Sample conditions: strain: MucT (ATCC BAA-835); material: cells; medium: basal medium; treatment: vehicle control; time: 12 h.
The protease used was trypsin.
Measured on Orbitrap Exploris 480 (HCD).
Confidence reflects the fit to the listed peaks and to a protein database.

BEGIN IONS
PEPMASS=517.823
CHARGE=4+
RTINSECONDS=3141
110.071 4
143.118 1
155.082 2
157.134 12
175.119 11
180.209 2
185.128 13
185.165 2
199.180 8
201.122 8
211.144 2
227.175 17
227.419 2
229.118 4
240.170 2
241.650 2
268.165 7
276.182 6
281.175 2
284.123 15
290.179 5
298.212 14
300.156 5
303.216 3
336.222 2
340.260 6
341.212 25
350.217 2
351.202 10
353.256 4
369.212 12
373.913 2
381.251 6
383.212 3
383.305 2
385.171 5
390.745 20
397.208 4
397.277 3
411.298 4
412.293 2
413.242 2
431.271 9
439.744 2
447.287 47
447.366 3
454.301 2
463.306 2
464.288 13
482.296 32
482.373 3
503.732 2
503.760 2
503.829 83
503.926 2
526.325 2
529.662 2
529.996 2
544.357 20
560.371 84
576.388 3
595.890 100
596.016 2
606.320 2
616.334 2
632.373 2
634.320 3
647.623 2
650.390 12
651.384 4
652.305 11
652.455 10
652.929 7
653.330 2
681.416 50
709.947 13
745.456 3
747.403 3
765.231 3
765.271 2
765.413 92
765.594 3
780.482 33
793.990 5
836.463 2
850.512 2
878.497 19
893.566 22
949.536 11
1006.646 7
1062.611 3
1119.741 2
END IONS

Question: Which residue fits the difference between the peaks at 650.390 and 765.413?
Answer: The separation is 115.023, consistent with aspartate (D) at residue mass 115.027.

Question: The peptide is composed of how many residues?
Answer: 19 residues.

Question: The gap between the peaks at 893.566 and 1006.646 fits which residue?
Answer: The difference is 113.080, which corresponds to leucine or isoleucine (L/I), residue mass 113.084.

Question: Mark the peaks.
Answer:
* 175.119 = y1 +R
* 303.216 = y2 +K
* 431.271 = y3 +Q
* 544.357 = y4 +L
* 681.416 = y5 +H
* 341.212 = y5^2
* 780.482 = y6 +V
* 390.745 = y6^2
* 893.566 = y7 +L
* 447.287 = y7^2
* 1006.646 = y8 +L
* 503.829 = y8^2
* 336.222 = y8^3
* 1119.741 = y9 +L
* 560.371 = y9^2
* 373.913 = y9^3
* 595.890 = y10^2 +A
* 709.947 = y12^2 +DI
* 745.456 = y13^2 +A
* 793.990 = y14^2 +P
* 529.662 = y14^3
* 211.144 = b2 +IP
* 268.165 = b3 +G
* 381.251 = b4 +I
* 482.296 = b5 +T
* 650.390 = b7 +PA
* 765.413 = b8 +D
* 878.497 = b9 +I
* 949.536 = b10 +A
* 1062.611 = b11 +L
* 464.288 = b5-H2O
* 632.373 = b7-H2O
* 747.403 = b8-H2O
* 240.170 = a3
* 353.256 = a4
* 454.301 = a5
* 155.082 = internal PG
* 157.134 = internal IA-CO
* 185.128 = internal IA
* 199.180 = internal LL-CO
* 201.122 = internal DI-CO
* 227.175 = internal LL
* 229.118 = internal DI
* 284.123 = internal PAD
* 298.212 = internal IAL
* 300.156 = internal ADI
* 340.260 = internal LLL
* 350.217 = internal LVH
* 369.212 = internal PGIT
* 385.171 = internal TPAD
* 397.208 = internal PADI
* 411.298 = internal IALL
* 413.242 = internal DIAL
* 463.306 = internal LLVH
* 110.071 = imm(H)
* 529.996 = y14^3+i

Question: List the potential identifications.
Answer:
#1 IPGITPADIALLLVHLQKR 0.85
#2 PIGITPADIALLLVHLQKR 0.15